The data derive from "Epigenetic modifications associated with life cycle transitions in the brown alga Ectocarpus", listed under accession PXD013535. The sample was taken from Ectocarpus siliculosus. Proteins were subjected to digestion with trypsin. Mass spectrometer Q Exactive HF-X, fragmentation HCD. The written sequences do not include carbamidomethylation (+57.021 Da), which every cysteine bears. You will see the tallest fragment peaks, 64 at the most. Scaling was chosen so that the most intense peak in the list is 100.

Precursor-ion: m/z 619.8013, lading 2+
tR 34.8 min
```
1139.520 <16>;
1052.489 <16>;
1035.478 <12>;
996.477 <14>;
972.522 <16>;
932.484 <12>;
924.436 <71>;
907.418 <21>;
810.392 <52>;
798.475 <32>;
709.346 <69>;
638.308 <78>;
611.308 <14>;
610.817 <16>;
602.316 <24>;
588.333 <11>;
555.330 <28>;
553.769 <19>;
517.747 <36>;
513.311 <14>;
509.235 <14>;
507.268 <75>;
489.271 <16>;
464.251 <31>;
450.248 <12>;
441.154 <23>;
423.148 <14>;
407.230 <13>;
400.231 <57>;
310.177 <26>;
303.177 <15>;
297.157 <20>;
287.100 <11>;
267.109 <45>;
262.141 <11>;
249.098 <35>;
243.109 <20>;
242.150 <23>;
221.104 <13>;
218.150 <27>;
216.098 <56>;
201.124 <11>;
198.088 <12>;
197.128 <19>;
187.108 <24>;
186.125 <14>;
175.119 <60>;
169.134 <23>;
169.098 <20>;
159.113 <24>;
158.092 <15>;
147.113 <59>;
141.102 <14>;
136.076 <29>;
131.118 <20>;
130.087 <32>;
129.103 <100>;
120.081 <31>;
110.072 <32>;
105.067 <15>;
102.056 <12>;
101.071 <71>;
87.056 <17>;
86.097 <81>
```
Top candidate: VSQNTAMGFQR
Probability correct: 99%
Mods: none | Calculated mass: 1237.5874 Da | Precursor mass error: +0.6 ppm | Backbone bonds with an ion: 10 of 10 | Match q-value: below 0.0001 | Protein's organism: Ectocarpus siliculosus | Neutral mass: 1237.588 Da
Annotated peaks:
87.056,immonium N
101.071,immonium Q
120.081,immonium F
158.092,y1-NH3
159.113,a2
169.098,b2-H2O
175.119,y1
187.108,b2
297.157,b3-H2O
303.177,y2
450.248,y3
507.268,y4
517.747,y9-H2O++
638.308,y5
709.346,y6
810.392,y7
907.418,y8-NH3
924.436,y8
1035.478,y9-NH3
1052.489,y9
1139.520,y10